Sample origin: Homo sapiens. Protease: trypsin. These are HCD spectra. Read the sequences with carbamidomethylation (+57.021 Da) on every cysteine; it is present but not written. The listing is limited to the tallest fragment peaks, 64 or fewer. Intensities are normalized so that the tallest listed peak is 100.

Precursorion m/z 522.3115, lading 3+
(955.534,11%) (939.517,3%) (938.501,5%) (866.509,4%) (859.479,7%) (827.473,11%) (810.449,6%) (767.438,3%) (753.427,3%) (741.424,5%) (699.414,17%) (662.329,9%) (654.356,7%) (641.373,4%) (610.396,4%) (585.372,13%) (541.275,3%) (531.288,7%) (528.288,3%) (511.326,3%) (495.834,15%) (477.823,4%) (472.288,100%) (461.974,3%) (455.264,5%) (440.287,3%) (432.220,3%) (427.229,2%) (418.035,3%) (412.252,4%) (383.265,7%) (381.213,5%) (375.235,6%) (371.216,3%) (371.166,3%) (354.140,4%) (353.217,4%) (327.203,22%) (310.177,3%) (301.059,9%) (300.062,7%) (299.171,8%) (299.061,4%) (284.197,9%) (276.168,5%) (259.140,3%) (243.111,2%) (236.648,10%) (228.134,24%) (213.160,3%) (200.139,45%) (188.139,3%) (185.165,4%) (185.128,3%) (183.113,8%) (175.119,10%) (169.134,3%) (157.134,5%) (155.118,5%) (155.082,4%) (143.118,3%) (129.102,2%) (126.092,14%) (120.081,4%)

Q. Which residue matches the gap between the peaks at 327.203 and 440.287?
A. Subtraction gives 113.084, which matches the residue mass of leucine or isoleucine (L/I) (113.084).

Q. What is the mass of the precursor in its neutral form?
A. Evaluating 3 × (m/z − 1.00728) gives 1563.913 Da.

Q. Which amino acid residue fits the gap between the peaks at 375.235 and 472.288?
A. The gap equals 97.053 and corresponds to proline (P), which has a residue mass of 97.053.

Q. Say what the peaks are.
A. 175.12 -> y1 +R; 276.17 -> y2 +T; 375.24 -> y3 +V; 472.29 -> y4 +P; 236.65 -> y4++; 585.37 -> y5 +L; 699.41 -> y6 +N; 827.47 -> y7 +Q; 955.53 -> y8 +Q; 228.13 -> b2 +NL; 327.20 -> b3 +V; 440.29 -> b4 +L; 610.40 -> b5 +K[Acetyl]; 866.51 -> b7 +QQ; 259.14 -> y2-NH3; 455.26 -> y4-NH3; 810.45 -> y7-NH3; 938.50 -> y8-NH3; 310.18 -> b3-NH3; 200.14 -> a2; 185.17 -> int. LV-CO; 213.16 -> int. LV; 243.11 -> int. QN; 284.20 -> int. LK[Acetyl]; 299.17 -> int. K[Acetyl]Q; 371.17 -> int. QQN; 383.27 -> int. VLK[Acetyl]; 412.25 -> int. LK[Acetyl]Q; 427.23 -> int. K[Acetyl]QQ; 511.33 -> int. VLK[Acetyl]Q; 541.28 -> int. K[Acetyl]QQN; 126.09 -> K(ac)-NH3 immonium; 143.12 -> K(ac) immonium

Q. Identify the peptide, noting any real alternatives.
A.
1. NLVLK[Acetyl]QQNLPVTR, probability 99%

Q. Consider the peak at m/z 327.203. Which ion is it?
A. m/z 327.203 = b3; the first 3 residues (NLV), charge 1+.